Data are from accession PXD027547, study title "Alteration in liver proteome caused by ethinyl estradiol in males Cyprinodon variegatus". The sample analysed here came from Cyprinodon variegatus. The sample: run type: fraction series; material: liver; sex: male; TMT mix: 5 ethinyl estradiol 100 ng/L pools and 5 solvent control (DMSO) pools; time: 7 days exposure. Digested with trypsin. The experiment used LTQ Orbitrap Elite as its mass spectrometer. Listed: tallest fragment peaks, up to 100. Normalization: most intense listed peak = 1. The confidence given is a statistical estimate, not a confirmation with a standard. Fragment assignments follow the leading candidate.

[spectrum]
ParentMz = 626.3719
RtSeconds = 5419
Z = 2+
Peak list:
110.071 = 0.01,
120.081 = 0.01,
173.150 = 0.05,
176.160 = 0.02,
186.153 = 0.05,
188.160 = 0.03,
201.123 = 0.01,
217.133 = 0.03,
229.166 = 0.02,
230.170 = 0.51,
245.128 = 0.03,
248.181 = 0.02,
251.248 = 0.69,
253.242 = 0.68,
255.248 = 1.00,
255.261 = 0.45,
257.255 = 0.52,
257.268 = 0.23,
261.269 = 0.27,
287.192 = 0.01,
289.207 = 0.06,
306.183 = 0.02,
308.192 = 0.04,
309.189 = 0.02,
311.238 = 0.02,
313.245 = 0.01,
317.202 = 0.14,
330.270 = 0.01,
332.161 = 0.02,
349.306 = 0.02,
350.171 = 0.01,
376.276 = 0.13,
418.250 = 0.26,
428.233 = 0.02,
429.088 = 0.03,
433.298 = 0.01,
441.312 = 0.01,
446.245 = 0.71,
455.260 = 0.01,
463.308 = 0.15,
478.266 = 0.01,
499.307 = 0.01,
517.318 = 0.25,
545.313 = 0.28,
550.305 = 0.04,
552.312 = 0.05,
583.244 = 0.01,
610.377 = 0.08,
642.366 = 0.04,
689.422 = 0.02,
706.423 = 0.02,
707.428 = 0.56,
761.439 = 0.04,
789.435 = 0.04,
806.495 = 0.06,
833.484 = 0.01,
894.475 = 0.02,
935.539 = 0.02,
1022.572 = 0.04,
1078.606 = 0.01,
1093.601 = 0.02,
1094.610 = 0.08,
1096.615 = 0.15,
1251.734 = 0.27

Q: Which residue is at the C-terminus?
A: That is lysine (K).

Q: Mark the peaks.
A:
ion	m/z
y1	376.276
y2	463.308
y3	610.377
y4	707.428
y5	806.495
y6	935.539
b1	317.202
b2	446.245
b3	545.313
b4	642.366
b5	789.435
y4-H2O	689.422
b2-H2O	428.233
a1	289.207
a2	418.250
a3	517.318
a5	761.439
prec	1251.734
PFS internal	332.161
Imm-F	120.081
cleaved tag	230.170

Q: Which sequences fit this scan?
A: [+229.1629]-SEVPFSK[+229.1629], almost certain, 99%